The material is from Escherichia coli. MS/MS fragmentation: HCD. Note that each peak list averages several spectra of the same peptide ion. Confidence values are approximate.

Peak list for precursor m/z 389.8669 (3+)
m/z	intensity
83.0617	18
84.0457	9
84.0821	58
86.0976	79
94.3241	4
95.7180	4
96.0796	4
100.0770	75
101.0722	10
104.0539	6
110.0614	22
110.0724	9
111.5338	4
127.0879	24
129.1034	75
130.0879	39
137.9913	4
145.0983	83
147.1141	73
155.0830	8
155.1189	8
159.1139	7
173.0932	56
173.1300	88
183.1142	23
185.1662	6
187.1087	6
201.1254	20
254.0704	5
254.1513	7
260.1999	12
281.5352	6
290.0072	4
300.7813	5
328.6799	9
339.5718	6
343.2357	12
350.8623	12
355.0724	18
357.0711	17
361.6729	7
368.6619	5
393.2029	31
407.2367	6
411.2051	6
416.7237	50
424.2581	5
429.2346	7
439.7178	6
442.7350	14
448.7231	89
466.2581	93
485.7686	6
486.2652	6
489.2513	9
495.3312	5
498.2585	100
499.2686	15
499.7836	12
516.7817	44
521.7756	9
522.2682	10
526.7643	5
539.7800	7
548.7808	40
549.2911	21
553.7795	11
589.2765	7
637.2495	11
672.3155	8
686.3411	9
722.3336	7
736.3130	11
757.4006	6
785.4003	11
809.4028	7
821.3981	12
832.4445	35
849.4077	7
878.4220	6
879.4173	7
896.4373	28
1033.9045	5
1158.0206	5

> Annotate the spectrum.
147.1141 (y1), 260.1999 (y2), 407.2367 (y3), 522.2682 (y4), 809.4028 (y6), 896.4373 (y7), 448.7231 (y7++), 498.2585 (y8++), 548.7808 (y9++), 173.0932 (b2), 129.1034 (y1-H2O), 130.0879 (y1-NH3), 343.2357 (y3-CH4SO), 832.4445 (y7-CH4SO), 878.4220 (y7-H2O), 879.4173 (y7-NH3), 416.7237 (y7-CH4SO++), 439.7178 (y7-H2O++), 466.2581 (y8-CH4SO++), 489.2513 (y8-H2O++), 516.7817 (y9-CH4SO++), 539.7800 (y9-H2O++), 155.0830 (b2-H2O), 254.1513 (b3-H2O), 145.0983 (a2), 84.0821 (immonium K-NH3), 86.0976 (immonium L/I), 104.0539 (immonium M), 549.2911 (y9++ 13C)

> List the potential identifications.
ATVSMRDM[Oxidation]LK 90% / ATVSM[Oxidation]RDMLK 10%
Same sequence; the site is what is uncertain.

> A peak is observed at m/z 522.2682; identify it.
m/z 522.2682 is identified as y4, representing the last 4 residues (DMLK), charge 1+.

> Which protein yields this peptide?
Small ribosomal subunit protein uS2 (rpsB, P0A7V0), residues 2 to 11.

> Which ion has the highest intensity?
The identity of the m/z 498.2585 peak is y8++: the last 8 residues (VSMRDMLK), charge 2+.

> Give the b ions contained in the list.
b2.